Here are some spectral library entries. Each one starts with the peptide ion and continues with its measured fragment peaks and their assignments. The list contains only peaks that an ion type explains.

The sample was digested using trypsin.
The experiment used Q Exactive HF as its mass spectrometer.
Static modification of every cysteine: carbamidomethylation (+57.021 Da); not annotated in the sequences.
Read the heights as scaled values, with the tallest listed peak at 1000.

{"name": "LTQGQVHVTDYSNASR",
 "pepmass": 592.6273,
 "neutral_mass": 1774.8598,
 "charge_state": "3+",
 "peak_list": [[136.076, 1000, "Y immonium"], [158.092, 61, "y1-NH3"], [175.119, 296, "y1"], [187.144, 330, "a2"], [197.129, 101, "b2-H2O"], [215.139, 91, "b2"], [534.259, 86, "y5"], [575.271, 294, "y10^2+"], [697.325, 111, "y6"], [717.338, 76, "y13^2+"], [772.857, 139, "y14-NH3^2+"], [812.342, 63, "y7"], [913.397, 378, "y8"], [1012.462, 263, "y9"], [1149.521, 230, "y10"]]}
Estimated confidence: 99%

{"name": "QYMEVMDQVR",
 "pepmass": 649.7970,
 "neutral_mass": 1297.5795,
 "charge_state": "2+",
 "peak_list": [[101.071, 224, "a1"], [102.055, 107, "E immonium"], [104.053, 1000, "M immonium"], [136.076, 443, "Y immonium"], [158.092, 96, "y1-NH3"], [175.119, 496, "y1"], [201.124, 107, "internal EV-CO"], [229.118, 67, "internal EV"], [233.095, 89, "internal ME-CO"], [257.160, 66, "y2-NH3"], [261.090, 436, "internal ME"], [264.134, 596, "a2"], [274.118, 588, "b2-H2O"], [274.187, 90, "y2"], [292.129, 208, "b2"], [360.157, 78, "internal MEV"], [375.132, 58, "internal MDQ"], [385.219, 76, "y3-NH3"], [402.246, 673, "y3"], [405.159, 108, "b3-H2O"], [406.142, 370, "b3-NH3"], [423.167, 63, "b3"], [474.201, 66, "internal VMDQ"], [500.244, 64, "y4-NH3"], [517.273, 312, "y4"], [534.201, 149, "b4-H2O"], [535.188, 118, "b4-NH3"], [631.284, 56, "y5-NH3"], [633.266, 56, "b5-H2O"], [640.791, 266, "precursor-H2O^2+"], [747.380, 783, "y6"], [858.412, 165, "y7-H2O"], [876.423, 686, "y7"], [1007.463, 880, "y8"], [1170.523, 106, "y9"]]}
Estimated confidence: 99%

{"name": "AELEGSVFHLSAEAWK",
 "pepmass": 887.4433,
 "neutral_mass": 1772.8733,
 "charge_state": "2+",
 "peak_list": [[129.102, 365, "y1-H2O"], [130.086, 287, "y1-NH3"], [147.113, 430, "y1"], [159.091, 574, "W immonium"], [173.092, 391, "a2"], [201.087, 1000, "b2"], [201.123, 79, "internal LS"], [215.139, 169, "internal EL-CO"], [243.133, 215, "internal EL"], [251.149, 78, "internal HL"], [285.134, 118, "internal FH"], [286.175, 65, "a3"], [300.156, 154, "internal LEG"], [314.170, 237, "b3"], [316.165, 83, "y2-NH3"], [333.192, 331, "y2"], [398.214, 72, "internal FHL"], [404.229, 220, "y3"], [471.240, 79, "y8^2+"], [533.270, 96, "y4"], [604.308, 108, "y5"], [666.341, 120, "y12^2+"], [691.338, 338, "y6"], [787.393, 92, "y14^2+"], [804.427, 251, "y7"], [941.481, 280, "y8"], [970.468, 116, "b9"], [1083.543, 84, "b10"], [1088.547, 318, "y9"], [1170.568, 93, "b11"], [1187.613, 85, "y10"], [1241.608, 76, "b12"], [1331.680, 174, "y12"], [1370.652, 83, "b13"], [1441.692, 90, "b14"], [1442.690, 121, "y13-H2O"], [1460.695, 81, "y13"]]}
Estimated confidence: 99%

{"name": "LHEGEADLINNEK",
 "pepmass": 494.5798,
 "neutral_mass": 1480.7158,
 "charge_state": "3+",
 "peak_list": [[110.071, 440, "H immonium"], [129.102, 806, "y1-H2O"], [130.086, 454, "y1-NH3"], [147.113, 735, "y1"], [251.150, 672, "b2"], [258.144, 236, "y2-H2O"], [276.154, 186, "y2"], [380.193, 336, "b3"], [390.197, 260, "y3"], [487.213, 328, "y4-NH3"], [504.240, 1000, "y4"], [566.254, 378, "b5"], [617.324, 697, "y5"], [730.409, 174, "y6"], [752.319, 752, "b7"], [865.399, 199, "b8"]]}
Estimated confidence: 99%

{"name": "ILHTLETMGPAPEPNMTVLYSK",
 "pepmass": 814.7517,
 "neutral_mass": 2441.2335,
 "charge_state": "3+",
 "peak_list": [[184.107, 98, "internal PN-CO"], [199.107, 694, "y3^2+"], [201.123, 104, "internal TV"], [212.102, 226, "internal PN"], [226.116, 100, "internal GPA"], [227.102, 965, "internal PE"], [234.144, 140, "y2"], [343.143, 150, "internal PNM"], [364.235, 150, "b3"], [397.207, 203, "y3"], [481.237, 110, "internal HTLE"], [510.290, 181, "y4"], [526.777, 194, "y9^2+"], [578.364, 133, "b5"], [707.403, 227, "b6"], [710.409, 192, "y6"], [790.441, 226, "b7-H2O"], [808.458, 185, "b7"], [921.491, 144, "b8-H2O"], [978.497, 191, "b9-H2O"], [980.495, 103, "y18-H2O^2+"], [996.508, 572, "b9"], [1052.542, 1000, "y9"], [1278.626, 502, "y11"]]}
Estimated confidence: 99%

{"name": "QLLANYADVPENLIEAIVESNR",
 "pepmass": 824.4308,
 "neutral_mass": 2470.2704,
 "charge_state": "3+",
 "peak_list": [[175.119, 473, "y1"], [185.127, 87, "internal LA"], [185.165, 297, "internal IV-CO"], [197.128, 299, "internal VP"], [199.107, 87, "internal PE-CO"], [201.086, 97, "internal EA"], [201.122, 216, "internal VE-CO"], [213.160, 137, "internal IV"], [214.155, 125, "a2"], [215.138, 438, "internal IE-CO"], [227.102, 306, "internal PE"], [227.174, 84, "internal LL"], [228.134, 98, "internal NL"], [229.117, 133, "internal VE"], [242.149, 133, "b2"], [243.132, 323, "internal IE"], [341.145, 817, "internal PEN"], [376.192, 278, "y3"], [454.227, 322, "internal PENL"], [505.233, 401, "y4"], [523.285, 95, "b5-NH3"], [604.304, 701, "y5"], [686.349, 244, "b6-NH3"], [717.385, 374, "y6"], [788.425, 583, "y7"], [871.418, 131, "b8-H2O"], [899.453, 85, "y8-H2O"], [917.469, 1000, "y8"], [970.502, 88, "b9-H2O"], [971.482, 239, "b9-NH3"], [988.505, 398, "b9"], [1030.546, 783, "y9"], [1257.668, 123, "y11"], [1483.765, 106, "y13"]]}
Estimated confidence: 99%